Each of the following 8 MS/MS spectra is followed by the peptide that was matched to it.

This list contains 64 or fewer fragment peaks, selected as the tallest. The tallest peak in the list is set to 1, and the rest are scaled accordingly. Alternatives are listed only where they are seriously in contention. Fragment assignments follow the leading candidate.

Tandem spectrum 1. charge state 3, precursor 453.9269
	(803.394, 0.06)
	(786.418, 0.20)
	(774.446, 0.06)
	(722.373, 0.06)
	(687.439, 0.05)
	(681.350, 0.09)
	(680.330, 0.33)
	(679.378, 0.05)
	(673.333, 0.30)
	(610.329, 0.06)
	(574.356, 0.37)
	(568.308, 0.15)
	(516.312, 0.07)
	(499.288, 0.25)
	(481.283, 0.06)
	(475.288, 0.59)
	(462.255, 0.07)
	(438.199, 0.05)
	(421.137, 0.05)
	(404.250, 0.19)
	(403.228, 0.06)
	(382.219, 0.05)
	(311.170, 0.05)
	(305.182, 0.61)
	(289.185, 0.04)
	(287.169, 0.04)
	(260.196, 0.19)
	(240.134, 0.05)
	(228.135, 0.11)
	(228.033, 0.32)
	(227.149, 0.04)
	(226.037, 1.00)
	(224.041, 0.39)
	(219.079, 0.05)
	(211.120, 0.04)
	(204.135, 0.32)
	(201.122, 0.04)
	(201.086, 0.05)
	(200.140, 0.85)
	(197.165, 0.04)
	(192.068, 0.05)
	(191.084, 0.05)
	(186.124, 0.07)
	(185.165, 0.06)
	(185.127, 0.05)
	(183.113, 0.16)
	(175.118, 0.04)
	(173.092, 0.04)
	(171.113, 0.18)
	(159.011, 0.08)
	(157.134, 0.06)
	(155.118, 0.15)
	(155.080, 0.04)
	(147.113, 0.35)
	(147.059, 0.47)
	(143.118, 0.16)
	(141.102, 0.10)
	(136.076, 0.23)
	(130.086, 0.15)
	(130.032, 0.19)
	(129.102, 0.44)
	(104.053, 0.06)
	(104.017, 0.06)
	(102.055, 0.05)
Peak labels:
immonium E: 102.06
y1-H2O: 129.10
y1-NH3: 130.09
y1: 147.11
y2-H2O: 186.12
y2: 204.14
b2-NH3: 240.13
y3-H2O: 287.17
y3: 305.18
y4: 404.25
y5: 475.29
b4: 499.29
y6: 574.36
b5: 673.33
y7: 687.44
b6: 786.42
Rank 1: KQEIC[+71.0371]IVAVTGK
Assignment confidence: 0.90
Could also be: none close
Observed mass: 1358.759 Da

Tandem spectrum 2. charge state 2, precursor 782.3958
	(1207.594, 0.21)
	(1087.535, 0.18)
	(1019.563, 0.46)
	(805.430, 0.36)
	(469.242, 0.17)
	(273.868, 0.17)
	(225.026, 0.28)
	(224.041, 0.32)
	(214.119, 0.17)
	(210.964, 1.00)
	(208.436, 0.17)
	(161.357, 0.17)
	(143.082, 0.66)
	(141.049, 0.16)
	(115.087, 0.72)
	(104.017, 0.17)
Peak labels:
a2: 115.09
b2: 143.08
y6: 805.43
y8: 1019.56
y10: 1207.59
Rank 1: AAVDGMTLTWQDKK
Assignment confidence: 0.90
Could also be: none close
Chemical formula: C68H110N18O22S
Share of listed intensity explained: 45%
Observed mass: 1562.777 Da
Stretches of unproven order: V3-D4, G5-M6, T7-L8, T9-K14

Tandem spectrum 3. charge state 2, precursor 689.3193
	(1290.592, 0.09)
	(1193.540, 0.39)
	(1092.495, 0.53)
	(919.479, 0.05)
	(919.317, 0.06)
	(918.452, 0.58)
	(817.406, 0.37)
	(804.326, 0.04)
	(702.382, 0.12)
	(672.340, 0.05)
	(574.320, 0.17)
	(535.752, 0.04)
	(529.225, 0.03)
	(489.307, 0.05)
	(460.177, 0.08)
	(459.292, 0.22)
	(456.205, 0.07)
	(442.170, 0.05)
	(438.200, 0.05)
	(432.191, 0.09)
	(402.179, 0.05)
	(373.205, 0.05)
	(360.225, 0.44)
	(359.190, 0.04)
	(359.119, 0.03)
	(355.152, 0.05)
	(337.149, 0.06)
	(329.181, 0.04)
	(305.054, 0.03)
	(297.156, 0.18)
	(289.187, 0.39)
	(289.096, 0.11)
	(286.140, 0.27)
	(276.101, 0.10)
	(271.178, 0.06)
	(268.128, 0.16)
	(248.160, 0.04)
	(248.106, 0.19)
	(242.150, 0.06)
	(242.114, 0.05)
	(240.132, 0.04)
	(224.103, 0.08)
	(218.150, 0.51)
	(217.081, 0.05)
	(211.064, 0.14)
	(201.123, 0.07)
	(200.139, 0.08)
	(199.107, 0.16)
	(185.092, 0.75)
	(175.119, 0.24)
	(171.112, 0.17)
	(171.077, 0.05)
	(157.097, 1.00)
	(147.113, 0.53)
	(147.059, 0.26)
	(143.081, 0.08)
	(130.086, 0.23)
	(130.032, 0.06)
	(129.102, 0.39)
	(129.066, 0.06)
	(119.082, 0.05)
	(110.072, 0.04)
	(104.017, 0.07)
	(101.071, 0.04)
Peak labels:
immonium Q: 101.07
y1-H2O: 129.10
y1-NH3: 130.09
internal AA: 143.08
y1: 147.11
a2: 157.10
internal VA: 171.11
b2: 185.09
internal PT: 199.11
y2-H2O: 200.14
y2-NH3: 201.12
internal TD: 217.08
y2: 218.15
internal VAA: 242.15
internal TC[+71.0371]-CO: 248.11
b3-H2O: 268.13
y3-H2O: 271.18
internal TC[+71.0371]: 276.10
b3: 286.14
y3: 289.19
internal DQD: 359.12
y4: 360.23
b4-H2O: 442.17
y5: 459.29
y6: 574.32
y7: 702.38
b7: 804.33
y8: 817.41
y9: 918.45
y10: 1092.50
y11: 1193.54
y12: 1290.59
Rank 1: SPTC[+71.0371]TDQDVAAAK
Assignment confidence: 0.90
Could also be: none close
Observed mass: 1376.624 Da

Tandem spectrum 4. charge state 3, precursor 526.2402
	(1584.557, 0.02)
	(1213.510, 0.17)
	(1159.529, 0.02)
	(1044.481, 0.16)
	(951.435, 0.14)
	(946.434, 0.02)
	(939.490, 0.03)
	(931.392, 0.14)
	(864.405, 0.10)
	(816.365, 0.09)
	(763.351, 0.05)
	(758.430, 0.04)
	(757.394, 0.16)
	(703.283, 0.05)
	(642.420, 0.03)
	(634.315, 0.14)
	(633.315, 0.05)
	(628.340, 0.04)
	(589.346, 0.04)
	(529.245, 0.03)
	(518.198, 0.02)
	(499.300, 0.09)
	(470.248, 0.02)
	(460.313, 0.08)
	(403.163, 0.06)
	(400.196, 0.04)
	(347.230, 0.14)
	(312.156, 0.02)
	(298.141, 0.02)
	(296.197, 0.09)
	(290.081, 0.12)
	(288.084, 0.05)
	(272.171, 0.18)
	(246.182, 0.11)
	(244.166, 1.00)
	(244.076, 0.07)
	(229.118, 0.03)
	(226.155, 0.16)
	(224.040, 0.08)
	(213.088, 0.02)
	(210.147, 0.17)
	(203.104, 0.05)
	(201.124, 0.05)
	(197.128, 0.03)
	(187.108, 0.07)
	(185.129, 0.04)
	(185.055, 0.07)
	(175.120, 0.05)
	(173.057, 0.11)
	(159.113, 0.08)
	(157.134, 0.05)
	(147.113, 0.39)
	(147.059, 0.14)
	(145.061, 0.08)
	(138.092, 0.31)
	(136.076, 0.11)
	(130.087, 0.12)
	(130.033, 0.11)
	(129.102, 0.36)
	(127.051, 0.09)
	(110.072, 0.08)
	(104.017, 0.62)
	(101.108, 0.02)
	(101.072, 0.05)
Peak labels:
immonium Q: 101.07
immonium K: 101.11
y1-H2O: 129.10
y1-NH3: 130.09
a1: 147.06
y1: 147.11
y2-H2O: 226.16
y2: 244.17
b2: 290.08
internal QRD: 400.20
b3: 403.16
b4: 518.20
y7: 946.43
Rank 1: C[+71.0371]DLDIC[+71.0371]EQRDPK
Assignment confidence: 0.90
Could also be: none close
Observed mass: 1575.699 Da

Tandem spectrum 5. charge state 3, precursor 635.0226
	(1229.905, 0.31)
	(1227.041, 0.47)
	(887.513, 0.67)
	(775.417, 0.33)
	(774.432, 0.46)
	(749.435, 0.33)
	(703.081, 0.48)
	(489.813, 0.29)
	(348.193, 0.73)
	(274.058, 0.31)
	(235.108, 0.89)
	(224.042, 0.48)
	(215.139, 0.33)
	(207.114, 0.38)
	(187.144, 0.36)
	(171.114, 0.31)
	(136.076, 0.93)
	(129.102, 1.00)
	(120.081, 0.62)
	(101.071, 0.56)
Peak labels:
immonium Q: 101.07
y1-H2O: 129.10
immonium Y: 136.08
a2: 207.11
b2: 235.11
b3: 348.19
y7: 774.43
y8: 887.51
Rank 1: YALIANELQLGQSIIEK
Assignment confidence: 0.90
Could also be: none close
Chemical formula: C86H143N21O27
Share of listed intensity explained: 55%
Observed mass: 1902.046 Da
Stretches of unproven order: Y1-A2, I4-Q9, G11-K17

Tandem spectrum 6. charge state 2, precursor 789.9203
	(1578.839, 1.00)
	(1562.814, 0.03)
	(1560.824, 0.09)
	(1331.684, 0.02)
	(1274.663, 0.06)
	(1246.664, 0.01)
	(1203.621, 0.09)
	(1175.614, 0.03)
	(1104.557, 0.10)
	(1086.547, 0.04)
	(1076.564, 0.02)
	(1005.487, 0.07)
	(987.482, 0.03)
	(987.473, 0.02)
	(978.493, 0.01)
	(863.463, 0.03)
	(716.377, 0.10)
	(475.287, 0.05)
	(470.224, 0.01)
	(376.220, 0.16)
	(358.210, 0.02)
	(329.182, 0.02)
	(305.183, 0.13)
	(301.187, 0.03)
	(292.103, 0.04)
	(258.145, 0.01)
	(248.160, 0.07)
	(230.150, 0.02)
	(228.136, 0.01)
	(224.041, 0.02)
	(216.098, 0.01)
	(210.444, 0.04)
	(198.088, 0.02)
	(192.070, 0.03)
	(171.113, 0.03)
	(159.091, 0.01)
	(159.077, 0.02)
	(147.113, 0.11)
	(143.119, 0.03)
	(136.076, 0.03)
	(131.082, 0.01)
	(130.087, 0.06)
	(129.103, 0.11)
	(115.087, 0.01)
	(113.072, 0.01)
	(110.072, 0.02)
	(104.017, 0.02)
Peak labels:
y1-H2O: 129.10
y1-NH3: 130.09
internal GT-CO: 131.08
internal VA-CO: 143.12
y1: 147.11
internal GT: 159.08
internal VA: 171.11
internal VAG: 228.14
y2-H2O: 230.15
y2: 248.16
internal GTV: 258.15
y3: 305.18
internal VAGT: 329.18
y4-H2O: 358.21
y4: 376.22
y5: 475.29
b6: 716.38
y9: 863.46
y10: 978.49
b9-H2O: 987.47
b9: 1005.49
a10: 1076.56
b10-H2O: 1086.55
b10: 1104.56
b11: 1203.62
a12: 1246.66
b12: 1274.66
b13: 1331.68
parent: 1578.84
Rank 1: RVMTLDMGTVVAGTK
Assignment confidence: 0.99
Could also be: none close
Chemical formula: C66H119N19O21S2
Share of listed intensity explained: 84%
Observed mass: 1577.826 Da
Stretches of unproven order: R1-L5, M7-T9

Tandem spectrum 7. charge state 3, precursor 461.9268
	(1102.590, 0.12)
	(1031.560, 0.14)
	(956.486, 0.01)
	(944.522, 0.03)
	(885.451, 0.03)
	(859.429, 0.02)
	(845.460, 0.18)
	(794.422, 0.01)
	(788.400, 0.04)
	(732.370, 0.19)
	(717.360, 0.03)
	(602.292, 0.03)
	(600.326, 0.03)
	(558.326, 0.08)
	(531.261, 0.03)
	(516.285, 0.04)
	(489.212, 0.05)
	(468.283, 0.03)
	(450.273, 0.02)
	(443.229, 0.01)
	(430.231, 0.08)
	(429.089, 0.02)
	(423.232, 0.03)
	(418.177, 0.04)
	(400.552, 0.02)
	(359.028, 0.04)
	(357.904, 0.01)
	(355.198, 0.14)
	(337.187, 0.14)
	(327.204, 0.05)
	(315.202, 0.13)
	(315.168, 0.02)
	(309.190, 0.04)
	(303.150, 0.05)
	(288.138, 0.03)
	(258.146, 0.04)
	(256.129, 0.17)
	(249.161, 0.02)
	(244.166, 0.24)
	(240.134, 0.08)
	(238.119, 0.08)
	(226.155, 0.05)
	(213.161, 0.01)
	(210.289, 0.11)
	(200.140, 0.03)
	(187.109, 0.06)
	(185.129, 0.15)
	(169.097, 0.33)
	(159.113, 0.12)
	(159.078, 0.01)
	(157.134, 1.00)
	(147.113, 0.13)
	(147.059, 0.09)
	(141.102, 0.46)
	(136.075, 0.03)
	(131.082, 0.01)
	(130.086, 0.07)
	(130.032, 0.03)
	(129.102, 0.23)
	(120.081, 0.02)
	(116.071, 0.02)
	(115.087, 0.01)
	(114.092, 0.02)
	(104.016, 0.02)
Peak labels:
y1-H2O: 129.10
y1-NH3: 130.09
internal AS-CO: 131.08
internal PA-CO: 141.10
y1: 147.11
a2: 157.13
internal AS: 159.08
internal SV-CO: 159.11
internal PA: 169.10
b2: 185.13
internal SV: 187.11
internal VI: 213.16
y2-H2O: 226.16
internal PAS-H2O: 238.12
internal ASV-H2O: 240.13
y2: 244.17
internal PAS: 256.13
internal ASV: 258.15
internal IC[+71.0371]: 288.14
internal C[+71.0371]K: 303.15
internal KDA: 315.17
y3: 315.20
internal PASV: 355.20
y11+++: 400.55
internal C[+71.0371]KD: 418.18
y7++: 423.23
y4: 430.23
internal PASVI: 468.28
internal C[+71.0371]KDA: 489.21
y9++: 516.29
internal IC[+71.0371]KD: 531.26
y5: 558.33
y11++: 600.33
y6: 732.37
y7: 845.46
y8: 944.52
y9: 1031.56
y10: 1102.59
Rank 1: AIPASVIC[+71.0371]KDAPK
Assignment confidence: 0.90
Could also be: none close
Observed mass: 1382.759 Da

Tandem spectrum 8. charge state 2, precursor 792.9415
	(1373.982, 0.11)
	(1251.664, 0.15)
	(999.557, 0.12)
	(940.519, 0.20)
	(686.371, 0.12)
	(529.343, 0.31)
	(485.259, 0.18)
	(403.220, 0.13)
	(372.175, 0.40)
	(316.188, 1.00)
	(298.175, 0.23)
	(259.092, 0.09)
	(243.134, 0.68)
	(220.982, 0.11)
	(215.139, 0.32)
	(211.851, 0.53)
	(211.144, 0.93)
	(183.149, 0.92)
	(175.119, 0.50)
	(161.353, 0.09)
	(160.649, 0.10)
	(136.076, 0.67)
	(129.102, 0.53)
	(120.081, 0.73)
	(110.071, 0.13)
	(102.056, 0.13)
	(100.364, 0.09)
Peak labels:
immonium E: 102.06
a2: 215.14
b2: 243.13
y3-H2O: 298.18
y3: 316.19
b3: 372.18
y4: 403.22
b4: 485.26
b8: 940.52
b11-H2O: 1251.66
Rank 1: LEEIVKDLIESPLS
Assignment confidence: 0.90
Could also be: none close
Chemical formula: C71H121N15O25
Share of listed intensity explained: 36%
Observed mass: 1583.868 Da
Stretches of unproven order: L1-E2, V5-L8, I9-E10, P12-S14

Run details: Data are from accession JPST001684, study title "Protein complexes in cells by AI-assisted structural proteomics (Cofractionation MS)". Organism of origin: Bacillus subtilis subsp. subtilis str. 168. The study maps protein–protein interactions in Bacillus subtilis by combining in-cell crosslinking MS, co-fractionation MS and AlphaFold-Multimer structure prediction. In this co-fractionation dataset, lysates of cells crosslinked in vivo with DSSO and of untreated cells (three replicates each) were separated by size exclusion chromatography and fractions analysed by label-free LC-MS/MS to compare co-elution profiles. Protein cleavage by trypsin. Measurements were performed with Q Exactive as the instrument.